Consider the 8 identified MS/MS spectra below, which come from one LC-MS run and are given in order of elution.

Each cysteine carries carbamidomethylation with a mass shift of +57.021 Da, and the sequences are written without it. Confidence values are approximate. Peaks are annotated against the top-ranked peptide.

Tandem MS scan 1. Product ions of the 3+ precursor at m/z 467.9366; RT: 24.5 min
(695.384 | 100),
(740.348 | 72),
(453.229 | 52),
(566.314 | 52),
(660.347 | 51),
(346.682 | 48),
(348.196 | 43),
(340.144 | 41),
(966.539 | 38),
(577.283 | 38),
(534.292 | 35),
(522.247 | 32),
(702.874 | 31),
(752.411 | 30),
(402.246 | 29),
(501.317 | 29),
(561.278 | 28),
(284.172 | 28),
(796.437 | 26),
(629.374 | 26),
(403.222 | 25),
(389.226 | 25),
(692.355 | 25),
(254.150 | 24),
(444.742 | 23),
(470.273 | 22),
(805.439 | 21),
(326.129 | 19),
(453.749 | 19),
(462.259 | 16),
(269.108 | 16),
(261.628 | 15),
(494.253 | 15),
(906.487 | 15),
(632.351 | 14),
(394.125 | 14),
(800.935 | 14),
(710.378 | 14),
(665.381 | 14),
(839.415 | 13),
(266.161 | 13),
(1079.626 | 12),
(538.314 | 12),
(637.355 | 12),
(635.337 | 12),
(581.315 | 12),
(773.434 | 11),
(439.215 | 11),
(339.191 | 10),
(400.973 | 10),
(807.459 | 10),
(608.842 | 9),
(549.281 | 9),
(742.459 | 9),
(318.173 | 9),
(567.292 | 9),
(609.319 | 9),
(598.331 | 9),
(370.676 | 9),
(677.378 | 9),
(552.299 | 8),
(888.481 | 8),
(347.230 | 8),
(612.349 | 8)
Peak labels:
* 402.246 = y4
* 501.317 = y5 +V
* 629.374 = y6 +Q
* 742.459 = y7 +I
* 561.278 = b5
* 660.347 = b6 +V
* 773.434 = b7 +I
* 612.349 = y6-NH3
* 632.351 = a6
* 462.259 = p-NH3^3+
Call: RGAEFVIQVGAVR
Probability: 0.90
Next best: none
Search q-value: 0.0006 | Neutral mass: 1400.788 Da | Residues whose order the peaks leave open: R1-F5, G10-R13
Looks chimeric with: MHALIVYDDLSK, charge 3, m/z 468.91; its peaks: b2 269.108, b3 340.144, y3 347.230, b4 453.229, b5 566.314, y5 577.283, b6 665.381, y6 740.348, y7 839.415

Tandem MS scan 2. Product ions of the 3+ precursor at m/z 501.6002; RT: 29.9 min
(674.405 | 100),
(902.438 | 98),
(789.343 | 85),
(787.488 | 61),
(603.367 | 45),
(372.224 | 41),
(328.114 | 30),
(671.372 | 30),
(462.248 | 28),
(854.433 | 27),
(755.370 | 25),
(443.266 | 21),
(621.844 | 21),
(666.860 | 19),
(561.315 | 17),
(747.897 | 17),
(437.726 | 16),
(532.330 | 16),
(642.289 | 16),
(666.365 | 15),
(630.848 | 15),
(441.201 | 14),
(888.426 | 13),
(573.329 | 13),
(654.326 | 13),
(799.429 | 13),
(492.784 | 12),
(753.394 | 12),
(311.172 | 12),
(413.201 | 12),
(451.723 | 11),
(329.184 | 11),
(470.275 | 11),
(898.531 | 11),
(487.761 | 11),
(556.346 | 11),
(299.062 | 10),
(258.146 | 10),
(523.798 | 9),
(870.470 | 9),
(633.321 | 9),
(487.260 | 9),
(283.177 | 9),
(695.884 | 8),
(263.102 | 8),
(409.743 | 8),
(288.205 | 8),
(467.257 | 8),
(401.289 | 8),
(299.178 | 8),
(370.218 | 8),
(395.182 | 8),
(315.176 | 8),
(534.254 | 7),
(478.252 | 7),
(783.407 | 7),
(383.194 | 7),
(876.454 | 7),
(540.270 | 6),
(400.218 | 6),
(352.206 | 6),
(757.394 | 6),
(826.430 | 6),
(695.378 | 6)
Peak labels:
* 372.224 = y3 +PQK
* 443.266 = y4 +A
* 556.346 = y5 +L
* 671.372 = y6 +D
* 799.429 = y7 +Q
* 400.218 = y7^2+
* 870.470 = y8 +A
* 263.102 = b2 +FD
* 534.254 = b5 +ITG
* 633.321 = b6 +V
* 258.146 = y2-NH3
Call: FDITGVAQDLAPQK
Probability: 0.90
Next best: none
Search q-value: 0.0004 | Neutral mass: 1501.779 Da | Residues whose order the peaks leave open: F1-D2, I3-G5, P12-K14
Looks chimeric with: NTLAAMLIR, charge 2, m/z 501.79; its peaks: y2 288.205, b3 329.184, y3 401.289, y4 532.330, y5 603.367, y6 674.405, y7 787.488

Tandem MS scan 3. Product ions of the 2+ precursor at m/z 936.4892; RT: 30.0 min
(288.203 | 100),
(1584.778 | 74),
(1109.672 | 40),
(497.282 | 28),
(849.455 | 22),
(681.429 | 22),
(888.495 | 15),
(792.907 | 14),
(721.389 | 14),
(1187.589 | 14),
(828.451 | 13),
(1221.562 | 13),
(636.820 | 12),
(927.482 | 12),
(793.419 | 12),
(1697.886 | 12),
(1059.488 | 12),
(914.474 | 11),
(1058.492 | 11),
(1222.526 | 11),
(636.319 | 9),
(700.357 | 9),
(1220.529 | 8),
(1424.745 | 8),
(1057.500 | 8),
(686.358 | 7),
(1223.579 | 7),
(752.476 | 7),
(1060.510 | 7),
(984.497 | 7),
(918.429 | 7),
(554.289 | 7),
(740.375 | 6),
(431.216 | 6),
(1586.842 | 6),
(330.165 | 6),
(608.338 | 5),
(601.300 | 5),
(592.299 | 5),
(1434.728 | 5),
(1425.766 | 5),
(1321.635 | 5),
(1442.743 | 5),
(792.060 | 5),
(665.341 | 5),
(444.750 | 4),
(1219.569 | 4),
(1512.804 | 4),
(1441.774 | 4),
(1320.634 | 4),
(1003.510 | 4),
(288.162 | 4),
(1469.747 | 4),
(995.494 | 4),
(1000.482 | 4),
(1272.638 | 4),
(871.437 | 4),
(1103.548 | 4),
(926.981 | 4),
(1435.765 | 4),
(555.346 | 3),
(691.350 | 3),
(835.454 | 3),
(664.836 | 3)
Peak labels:
* 288.203 = y2 +IR
* 888.495 = y7
* 1003.510 = y8 +D
* 608.338 = y10^2+ +LV
* 1441.774 = y12 +PE
* 721.389 = y12^2+
* 828.451 = y14^2+ +LT
* 330.165 = b3 +SEL
* 431.216 = b4 +T
* 984.497 = b9
* 1469.747 = b13
* 1584.778 = b14 +D
* 1697.886 = b15 +I
* 1424.745 = y12-NH3
* 927.482 = p-H2O^2+
Call: SELTPELVDESLRDIR
Probability: 0.99
Next best: none
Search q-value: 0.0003 | Neutral mass: 1870.964 Da | Residues whose order the peaks leave open: S1-E2, P5-E6, L7-V8, E10-R13

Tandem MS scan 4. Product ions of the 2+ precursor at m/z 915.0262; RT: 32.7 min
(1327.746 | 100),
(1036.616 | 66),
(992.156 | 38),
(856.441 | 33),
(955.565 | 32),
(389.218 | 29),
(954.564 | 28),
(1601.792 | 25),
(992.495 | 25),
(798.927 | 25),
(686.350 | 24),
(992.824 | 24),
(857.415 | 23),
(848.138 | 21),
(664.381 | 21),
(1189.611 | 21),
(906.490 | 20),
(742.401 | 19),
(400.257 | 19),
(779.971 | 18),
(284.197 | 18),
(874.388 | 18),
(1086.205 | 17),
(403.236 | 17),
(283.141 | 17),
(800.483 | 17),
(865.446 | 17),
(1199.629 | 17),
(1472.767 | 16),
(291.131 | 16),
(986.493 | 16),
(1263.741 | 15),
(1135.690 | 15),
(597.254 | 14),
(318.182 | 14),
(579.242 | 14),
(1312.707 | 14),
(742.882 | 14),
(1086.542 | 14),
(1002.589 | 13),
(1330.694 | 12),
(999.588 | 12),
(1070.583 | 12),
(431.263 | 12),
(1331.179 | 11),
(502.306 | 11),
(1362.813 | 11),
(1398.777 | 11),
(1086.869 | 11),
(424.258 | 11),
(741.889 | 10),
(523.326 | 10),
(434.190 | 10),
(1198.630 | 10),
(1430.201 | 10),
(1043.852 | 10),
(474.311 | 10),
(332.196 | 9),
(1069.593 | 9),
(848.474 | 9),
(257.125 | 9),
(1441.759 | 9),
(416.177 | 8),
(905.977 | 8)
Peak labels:
* 800.483 = y8
* 1002.589 = y10 +TT
* 1327.746 = y13 +PEV
* 664.381 = y13^2+
* 1398.777 = y14 +A
* 284.197 = b3 +VAI
* 431.263 = b4 +F
* 502.306 = b5 +A
* 1312.707 = b13
* 400.257 = y4-H2O
* 332.196 = int. AIF
* 403.236 = int. AIFA
Call: VAIFAPEVTTPVSVTVAK
Probability: 0.90
Next best: none
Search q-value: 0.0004 | Neutral mass: 1828.038 Da | Residues whose order the peaks leave open: V1-I3, P6-V8, P11-S13, V14-K18

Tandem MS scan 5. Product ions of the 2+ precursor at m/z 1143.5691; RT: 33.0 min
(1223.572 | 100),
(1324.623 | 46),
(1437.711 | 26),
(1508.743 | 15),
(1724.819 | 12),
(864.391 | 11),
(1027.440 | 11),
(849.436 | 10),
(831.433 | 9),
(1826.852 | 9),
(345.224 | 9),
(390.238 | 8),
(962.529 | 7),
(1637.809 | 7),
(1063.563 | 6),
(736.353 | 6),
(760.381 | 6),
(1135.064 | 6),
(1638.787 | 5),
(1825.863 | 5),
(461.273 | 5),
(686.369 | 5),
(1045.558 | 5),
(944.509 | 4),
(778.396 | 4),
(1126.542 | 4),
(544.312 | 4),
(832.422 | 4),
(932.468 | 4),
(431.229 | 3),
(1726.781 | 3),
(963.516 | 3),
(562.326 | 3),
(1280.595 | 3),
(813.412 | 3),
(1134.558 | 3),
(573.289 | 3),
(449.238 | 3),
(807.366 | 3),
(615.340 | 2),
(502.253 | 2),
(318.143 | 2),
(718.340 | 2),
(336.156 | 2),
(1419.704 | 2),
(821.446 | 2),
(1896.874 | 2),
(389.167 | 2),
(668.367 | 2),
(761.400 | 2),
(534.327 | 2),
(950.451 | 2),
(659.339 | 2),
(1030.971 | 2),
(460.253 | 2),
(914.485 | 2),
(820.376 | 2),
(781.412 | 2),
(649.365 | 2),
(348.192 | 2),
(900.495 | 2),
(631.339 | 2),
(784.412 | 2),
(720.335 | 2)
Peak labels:
* 345.224 = y3 +AVR
* 460.253 = y4 +D
* 720.335 = y6 +ME
* 807.366 = y7 +S
* 864.391 = y8 +G
* 1027.440 = y9 +Y
* 1126.542 = y10 +V
* 1223.572 = y11 +P
* 1324.623 = y12 +T
* 1437.711 = y13 +L
* 1508.743 = y14 +A
* 1637.809 = y15 +E
* 1724.819 = y16 +S
* 1825.863 = y17 +T
* 1896.874 = y18 +A
* 390.238 = b3 +LLY
* 461.273 = b4 +A
* 562.326 = b5 +T
* 649.365 = b6 +S
* 778.396 = b7 +E
* 849.436 = b8 +A
* 962.529 = b9 +L
* 1063.563 = b10 +T
* 1826.852 = b17
* 1419.704 = y13-H2O
* 544.312 = b5-H2O
* 631.339 = b6-H2O
* 760.381 = b7-H2O
* 831.433 = b8-H2O
* 944.509 = b9-H2O
* 1045.558 = b10-H2O
* 534.327 = a5
* 821.446 = a8
* 1134.558 = p-H2O^2+
* 1135.064 = p-NH3^2+
* 318.143 = int. YAT-H2O
* 336.156 = int. YAT
* 348.192 = int. LYA
* 389.167 = int. ATSE
* 449.238 = int. LYAT
Call: LLYATSEALTPVYGSMEDAVR
Probability: 0.99
Next best: none
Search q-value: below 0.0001 | Neutral mass: 2285.124 Da | Residues whose order the peaks leave open: L1-Y3, M16-E17, A19-R21

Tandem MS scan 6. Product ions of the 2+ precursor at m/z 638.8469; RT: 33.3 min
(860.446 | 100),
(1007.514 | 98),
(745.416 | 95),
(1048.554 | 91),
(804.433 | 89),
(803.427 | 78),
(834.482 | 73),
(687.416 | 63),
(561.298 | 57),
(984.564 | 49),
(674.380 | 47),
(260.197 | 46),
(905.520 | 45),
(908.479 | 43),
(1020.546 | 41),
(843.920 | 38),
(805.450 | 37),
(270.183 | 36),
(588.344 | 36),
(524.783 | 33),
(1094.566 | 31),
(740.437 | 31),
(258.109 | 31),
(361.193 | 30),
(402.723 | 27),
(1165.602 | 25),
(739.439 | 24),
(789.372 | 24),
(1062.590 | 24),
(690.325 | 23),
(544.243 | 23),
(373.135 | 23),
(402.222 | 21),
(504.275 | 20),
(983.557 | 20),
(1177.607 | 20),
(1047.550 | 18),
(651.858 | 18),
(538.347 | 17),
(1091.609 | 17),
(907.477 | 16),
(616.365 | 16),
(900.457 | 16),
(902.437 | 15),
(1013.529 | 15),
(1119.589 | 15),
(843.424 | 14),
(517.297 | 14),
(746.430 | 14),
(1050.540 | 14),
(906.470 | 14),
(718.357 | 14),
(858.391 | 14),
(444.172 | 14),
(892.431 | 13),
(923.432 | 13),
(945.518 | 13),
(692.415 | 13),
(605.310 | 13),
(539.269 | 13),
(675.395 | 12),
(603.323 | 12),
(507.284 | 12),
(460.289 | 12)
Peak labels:
* 561.298 = y5
* 674.380 = y6 +L
* 745.416 = y7 +A
* 860.446 = y8 +D
* 1007.514 = y9 +F
* 1177.607 = y11 +GL
* 270.183 = b3 +VGL
* 603.323 = b6 +FDA
* 843.424 = y8-NH3
Call: VGLFDALTVEGR
Probability: 0.99
Next best: none
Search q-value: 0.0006 | Neutral mass: 1275.679 Da | Residues whose order the peaks leave open: G2-L3, T8-R12

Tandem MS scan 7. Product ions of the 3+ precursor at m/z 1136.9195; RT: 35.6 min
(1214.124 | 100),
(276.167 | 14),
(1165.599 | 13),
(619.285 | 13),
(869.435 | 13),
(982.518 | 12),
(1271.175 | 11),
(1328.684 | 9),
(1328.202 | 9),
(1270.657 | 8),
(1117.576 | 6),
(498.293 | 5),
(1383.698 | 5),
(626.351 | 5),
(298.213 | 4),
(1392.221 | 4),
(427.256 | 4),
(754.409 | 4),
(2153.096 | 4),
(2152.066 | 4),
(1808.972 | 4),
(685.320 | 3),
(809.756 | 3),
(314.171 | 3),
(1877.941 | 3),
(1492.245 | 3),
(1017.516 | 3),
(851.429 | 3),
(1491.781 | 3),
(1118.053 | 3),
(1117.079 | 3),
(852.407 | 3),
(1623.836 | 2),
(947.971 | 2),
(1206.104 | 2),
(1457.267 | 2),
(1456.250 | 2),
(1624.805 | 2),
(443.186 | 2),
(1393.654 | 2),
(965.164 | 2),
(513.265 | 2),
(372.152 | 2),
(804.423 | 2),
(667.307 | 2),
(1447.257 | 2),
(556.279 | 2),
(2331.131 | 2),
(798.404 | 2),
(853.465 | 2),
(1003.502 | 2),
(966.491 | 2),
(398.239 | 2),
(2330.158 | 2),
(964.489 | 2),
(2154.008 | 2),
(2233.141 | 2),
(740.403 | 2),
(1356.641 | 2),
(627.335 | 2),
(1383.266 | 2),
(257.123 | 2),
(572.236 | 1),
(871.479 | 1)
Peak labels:
* 276.167 = y2 +TR
* 619.285 = y5 +PMD
* 1017.516 = y9
* 1623.836 = y14
* 947.971 = y17^2+ +GVD
* 2233.141 = y20 +PIQ
* 1117.079 = y20^2+
* 2330.158 = y21 +P
* 1165.599 = y21^2+
* 1214.124 = y22^2+ +P
* 1270.657 = y23^2+ +L
* 1328.202 = y24^2+ +D
* 1392.221 = y25^2+ +Q
* 1456.250 = y26^2+ +Q
* 1491.781 = y27^2+ +A
* 298.213 = b3 +AIL
* 427.256 = b4 +E
* 498.293 = b5 +A
* 626.351 = b6 +Q
* 754.409 = b7 +Q
* 869.435 = b8 +D
* 982.518 = b9 +L
* 1877.941 = y17-NH3
* 1003.502 = y18-NH3^2+
* 1383.698 = y25-NH3^2+
* 1447.257 = y26-H2O^2+
* 851.429 = b8-H2O
* 852.407 = b8-NH3
* 257.123 = int. QQ
* 314.171 = int. LEA
* 372.152 = int. QQD
* 398.239 = int. IQGV
* 443.186 = int. AQQD
* 1117.576 = y20^2+ M+1
Call: AILEAQQDLPPPIQGVDVQEHLGELVPMDTR
Probability: 0.90
Next best: none
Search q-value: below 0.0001 | Neutral mass: 3407.737 Da | Residues whose order the peaks leave open: A1-L3, P12-Q14, G15-D17, V18-L22, G23-V26, P27-D29, T30-R31

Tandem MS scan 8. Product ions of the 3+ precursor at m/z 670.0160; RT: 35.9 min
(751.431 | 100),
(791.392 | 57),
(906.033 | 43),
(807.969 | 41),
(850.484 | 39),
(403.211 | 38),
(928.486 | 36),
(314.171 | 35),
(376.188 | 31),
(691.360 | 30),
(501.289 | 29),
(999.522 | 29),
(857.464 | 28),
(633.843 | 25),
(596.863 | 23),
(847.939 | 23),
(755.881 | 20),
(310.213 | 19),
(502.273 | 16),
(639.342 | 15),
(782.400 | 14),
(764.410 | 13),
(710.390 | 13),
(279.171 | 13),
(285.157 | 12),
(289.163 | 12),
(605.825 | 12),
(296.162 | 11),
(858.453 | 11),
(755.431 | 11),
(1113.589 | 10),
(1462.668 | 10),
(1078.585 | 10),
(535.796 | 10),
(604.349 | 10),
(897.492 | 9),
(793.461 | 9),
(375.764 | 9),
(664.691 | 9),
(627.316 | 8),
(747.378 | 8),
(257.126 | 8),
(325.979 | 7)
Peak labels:
* 403.211 = y3 +PMR
* 502.273 = y4 +V
* 639.342 = y5 +H
* 710.390 = y6 +A
* 928.486 = y8 +AF
* 999.522 = y9 +A
* 633.843 = y12^2+ +GPL
* 691.360 = y13^2+ +D
* 755.881 = y14^2+ +E
* 791.392 = y15^2+ +A
* 847.939 = y16^2+ +L
* 314.171 = b3 +EAL
* 747.378 = y14-NH3^2+
* 782.400 = y15-H2O^2+
* 296.162 = b3-H2O
Call: EALLAEDGPLAAFAHVPMR
Probability: 0.99
Next best: none
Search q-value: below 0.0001 | Neutral mass: 2007.026 Da | Residues whose order the peaks leave open: E1-L3, G8-L10, A12-F13, P17-R19

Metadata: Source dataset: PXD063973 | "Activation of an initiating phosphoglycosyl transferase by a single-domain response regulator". Taxonomy: Myxococcus xanthus DK 1622. The study asks how the phosphorylated single-domain response regulator EpsW activates exopolysaccharide biosynthesis in Myxococcus xanthus. It compares whole-cell proteomes of an epsW deletion mutant and wild type, and uses MiniTurbo proximity labelling (mTurbo-EpsW versus an sfGFP-mTurbo control) in wild type, difE and difD difG mutant backgrounds to find EpsW interaction partners. Cells grown exponentially in 1% CTT broth; whole-cell SLS lysis, trypsin digest and DIA, or biotin labelling, streptavidin pull-down and on-bead digest with DDA; nanoLC C18, Orbitrap Exploris 480, HCD. Conditions of this sample: strain: DK1622 background; material: cells. Protease: trypsin. MS instrument: Orbitrap Exploris 480 | fragmentation: HCD.